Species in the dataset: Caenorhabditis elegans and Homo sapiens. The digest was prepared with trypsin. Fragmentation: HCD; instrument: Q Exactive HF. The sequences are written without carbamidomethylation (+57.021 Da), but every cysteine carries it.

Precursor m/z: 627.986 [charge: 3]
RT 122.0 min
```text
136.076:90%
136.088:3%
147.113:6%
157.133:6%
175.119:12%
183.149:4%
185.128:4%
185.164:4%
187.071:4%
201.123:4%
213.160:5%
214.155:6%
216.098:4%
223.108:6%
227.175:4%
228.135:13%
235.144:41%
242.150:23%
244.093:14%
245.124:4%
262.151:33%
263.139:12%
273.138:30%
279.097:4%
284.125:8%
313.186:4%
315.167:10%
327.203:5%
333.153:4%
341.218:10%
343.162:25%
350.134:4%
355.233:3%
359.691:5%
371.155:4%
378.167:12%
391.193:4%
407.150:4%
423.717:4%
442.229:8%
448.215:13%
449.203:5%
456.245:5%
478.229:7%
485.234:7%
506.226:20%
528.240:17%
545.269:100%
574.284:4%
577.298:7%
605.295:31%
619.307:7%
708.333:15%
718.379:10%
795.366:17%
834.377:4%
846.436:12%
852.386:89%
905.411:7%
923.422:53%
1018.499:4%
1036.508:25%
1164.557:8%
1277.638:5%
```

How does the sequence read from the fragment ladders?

The neutral mass calculated from the precursor m/z 627.986 and charge 3+ is 1880.936 Da.

Here is the y series, read from the C-terminus and starting from water plus a proton (19.018):
y1 175.119: +156.101 = R
y2 262.151: +87.032 = S
y3 391.193: +129.042 = E
y4 448.215: +57.022 = G
y5 545.269: +97.054 = P
y6 708.333: +163.064 = Y
y7 795.366: +87.033 = S
y8 852.386: +57.020 = G
y9 923.422: +71.036 = A
y10 1036.508: +113.086 = L/I
y11 1164.557: +128.049 = Q
y12 1277.638: +113.081 = L/I
Subtract the last y ion from the whole peptide (MH+): 604.31 = a gap of unknown composition

b-ion ladder, read starting at the N-terminus, from a single proton (1.007):
b2 263.139: +262.132 = possibly V + Y (order not shown)
b3 378.167: +115.028 = D
b4 449.203: +71.036 = A
b5 506.226: +57.023 = G
b6 605.295: +99.069 = V
b7 718.379: +113.084 = L/I
b8 846.436: +128.057 = Q

So far the sequence reads [262.132]DAGVLQLAGSYPGESR, with masses in place of the unread parts. L stands for leucine or isoleucine, which have the same mass.

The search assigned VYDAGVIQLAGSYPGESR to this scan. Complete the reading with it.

VY accounts for the 262.132 gap (calc. 262.132).
Whole peptide: calculated 1880.927 Da, measured 1880.936.

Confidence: very strong, 99%
Fragment annotation: 136.076 is Y immonium | 157.133 is int LA-CO | 175.119 is y1 | 185.128 is int LA | 185.164 is int VI-CO | 187.071 is int DA | 213.160 is int VI | 214.155 is int IQ-CO | 216.098 is y4-NH3++ | 228.135 is int AGV | 235.144 is a2 | 242.150 is int IQ | 244.093 is int DAG | 262.151 is y2 | 263.139 is b2 | 273.138 is y5++ | 279.097 is int YD | 284.125 is int PGE | 313.186 is int QLA | 341.218 is int VIQ | 343.162 is int DAGV | 350.134 is int YDA | 355.233 is int IQL | 371.155 is int PGES | 378.167 is b3 | 391.193 is y3 | 448.215 is y4 | 449.203 is b4 | 478.229 is a5 | 506.226 is b5 | 528.240 is y5-NH3 | 545.269 is y5 | 577.298 is a6 | 605.295 is b6 | 708.333 is y6 | 718.379 is b7 | 795.366 is y7 | 834.377 is y8-H2O | 846.436 is b8 | 852.386 is y8 | 905.411 is y9-H2O | 923.422 is y9 | 1018.499 is y10-H2O | 1036.508 is y10 | 1164.557 is y11 | 1277.638 is y12